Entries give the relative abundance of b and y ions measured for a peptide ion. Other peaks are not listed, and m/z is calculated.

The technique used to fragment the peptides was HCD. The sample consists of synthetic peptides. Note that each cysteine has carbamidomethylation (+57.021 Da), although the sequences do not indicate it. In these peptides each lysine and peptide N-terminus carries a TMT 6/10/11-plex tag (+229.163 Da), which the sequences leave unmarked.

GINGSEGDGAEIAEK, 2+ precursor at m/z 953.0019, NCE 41
<peaks>
287.192 (100) <b1>
376.276 (71) <y1>
400.276 (45) <b2>
505.318 (34) <y2>
514.319 (47) <b3>
571.340 (26) <b4>
576.355 (50) <y3>
658.372 (25) <b5>
689.440 (24) <y4>
787.415 (24) <b6>
818.482 (10) <y5>
844.436 (9) <b7>
889.519 (4) <y6>
946.541 (27) <y7>
959.463 (53) <b8>
1016.485 (21) <b9>
1087.522 (22) <b10>
1118.589 (9) <y9>
1216.564 (30) <b11>
1247.632 (3) <y10>
1329.648 (6) <b12>
1334.664 (1) <y11>
1391.685 (3) <y12>
1400.686 (3) <b13>
1505.728 (1) <y13>
1529.728 (3) <b14>
</peaks>

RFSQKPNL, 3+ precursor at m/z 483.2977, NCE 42
<peaks>
132.102 (21) <y1>
193.639 (33) <b1^2>
246.145 (55) <y2>
343.198 (68) <y3>
374.719 (27) <b4^2>
386.271 (40) <b1>
533.340 (16) <b2>
553.348 (24) <b5^2>
620.372 (27) <b3>
748.430 (100) <b4>
</peaks>

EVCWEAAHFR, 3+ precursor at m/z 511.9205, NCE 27
<peaks>
175.119 (8) <y1>
230.127 (15) <y3^2>
265.645 (10) <y4^2>
301.164 (28) <y5^2>
322.187 (16) <y2>
359.213 (6) <b1>
365.685 (9) <y6^2>
458.281 (30) <b2>
458.725 (9) <y7^2>
459.246 (34) <y3>
530.283 (52) <y4>
538.740 (3) <y8^2>
601.320 (100) <y5>
606.787 (6) <b8^2>
618.312 (97) <b3>
680.321 (2) <b9^2>
730.363 (37) <y6>
804.391 (47) <b4>
916.442 (9) <y7>
933.434 (14) <b5>
1004.471 (4) <b6>
1075.508 (4) <b7>
</peaks>

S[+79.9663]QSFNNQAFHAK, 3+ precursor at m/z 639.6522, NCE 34
<peaks>
292.690 (54) <y3^2>
366.224 (13) <y4^2>
376.276 (58) <y1>
397.169 (7) <b1>
401.742 (6) <y5^2>
447.313 (100) <y2>
522.793 (3) <y7^2>
579.815 (2) <y8^2>
584.372 (61) <y3>
612.259 (5) <b3>
731.440 (30) <y4>
759.328 (4) <b4>
802.477 (18) <y5>
873.371 (12) <b5>
987.413 (7) <b6>
1044.579 (2) <y7>
1115.472 (2) <b7>
1186.509 (3) <b8>
1333.578 (4) <b9>
</peaks>

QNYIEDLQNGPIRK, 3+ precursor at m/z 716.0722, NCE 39
<peaks>
358.229 (32) <b1>
371.760 (5) <y4^2>
376.276 (100) <y1>
400.271 (83) <y5^2>
457.293 (6) <y6^2>
472.272 (26) <b2>
521.322 (5) <y7^2>
532.377 (3) <y2>
577.864 (69) <y8^2>
635.335 (35) <b3>
699.899 (5) <y10^2>
748.419 (20) <b4>
756.441 (11) <y11^2>
799.535 (12) <y5>
837.972 (6) <y12^2>
877.462 (13) <b5>
885.970 (4) <b13^2>
894.994 (19) <y13^2>
913.578 (4) <y6>
992.489 (41) <b6>
1105.573 (6) <b7>
1154.721 (4) <y8>
1233.631 (3) <b8>
1269.748 (2) <y9>
1398.790 (5) <y10>
</peaks>

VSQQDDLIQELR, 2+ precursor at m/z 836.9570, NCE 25
<peaks>
175.119 (40) <y1>
288.203 (74) <y2>
329.239 (72) <b1>
416.271 (17) <b2>
417.246 (6) <y3>
544.329 (14) <b3>
545.304 (14) <y4>
565.296 (3) <y9^2>
672.388 (11) <b4>
771.472 (95) <y6>
787.415 (66) <b5>
886.499 (70) <y7>
902.442 (100) <b6>
1001.526 (11) <y8>
1015.526 (26) <b7>
1128.610 (35) <b8>
1129.585 (24) <y9>
1256.668 (13) <b9>
1257.643 (13) <y10>
1344.675 (67) <y11>
1385.711 (49) <b10>
1498.795 (19) <b11>
</peaks>

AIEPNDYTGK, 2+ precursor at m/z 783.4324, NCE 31
<peaks>
301.207 (36) <b1>
376.276 (8) <y1>
414.291 (40) <b2>
433.297 (15) <y2>
512.269 (6) <y7^2>
534.345 (14) <y3>
543.334 (100) <b3>
640.387 (2) <b4>
697.408 (58) <y4>
754.430 (4) <b5>
812.435 (7) <y5>
869.457 (45) <b6>
926.478 (3) <y6>
1023.531 (81) <y7>
1032.520 (6) <b7>
1133.568 (5) <b8>
1152.573 (21) <y8>
1190.589 (2) <b9>
1265.657 (15) <y9>
</peaks>

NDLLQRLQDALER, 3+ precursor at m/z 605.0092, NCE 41
<peaks>
175.119 (100) <y1>
304.162 (7) <y2>
344.213 (9) <b1>
417.246 (4) <y3>
459.240 (68) <b2>
485.288 (9) <b6^2>
488.283 (67) <y4>
541.830 (3) <b7^2>
564.810 (3) <y9^2>
572.324 (43) <b3>
603.310 (13) <y5>
605.859 (7) <b8^2>
621.352 (4) <y10^2>
663.372 (68) <b9^2>
677.894 (23) <y11^2>
685.408 (25) <b4>
698.891 (23) <b10^2>
731.368 (13) <y6>
735.407 (4) <y12^2>
755.433 (9) <b11^2>
813.467 (7) <b5>
819.954 (9) <b12^2>
844.452 (15) <y7>
</peaks>

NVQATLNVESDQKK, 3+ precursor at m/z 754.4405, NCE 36
<peaks>
344.213 (53) <b1>
367.270 (7) <y2^2>
376.276 (37) <y1>
431.300 (100) <y3^2>
443.282 (42) <b2>
488.813 (8) <y4^2>
532.329 (36) <y5^2>
571.340 (44) <b3>
596.851 (15) <y6^2>
642.377 (37) <b4>
646.385 (15) <y7^2>
703.406 (15) <y8^2>
733.534 (8) <y2>
743.425 (38) <b5>
759.948 (11) <y9^2>
810.472 (19) <y10^2>
845.991 (25) <y11^2>
856.509 (25) <b6>
861.592 (19) <y3>
910.020 (25) <y12^2>
943.523 (12) <b13^2>
959.554 (15) <y13^2>
970.552 (30) <b7>
976.619 (10) <y4>
1063.651 (23) <y5>
1069.620 (14) <b8>
1192.694 (30) <y6>
1198.663 (15) <b9>
1285.695 (5) <b10>
1291.762 (8) <y7>
1400.722 (26) <b11>
1405.805 (15) <y8>
1518.889 (7) <y9>
1619.937 (5) <y10>
1690.974 (5) <y11>
</peaks>

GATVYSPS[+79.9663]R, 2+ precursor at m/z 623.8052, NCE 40
<peaks>
175.119 (70) <y1>
287.192 (17) <b1>
358.229 (24) <b2>
459.276 (55) <b3>
558.345 (100) <b4>
721.408 (75) <b5>
808.440 (70) <b6>
</peaks>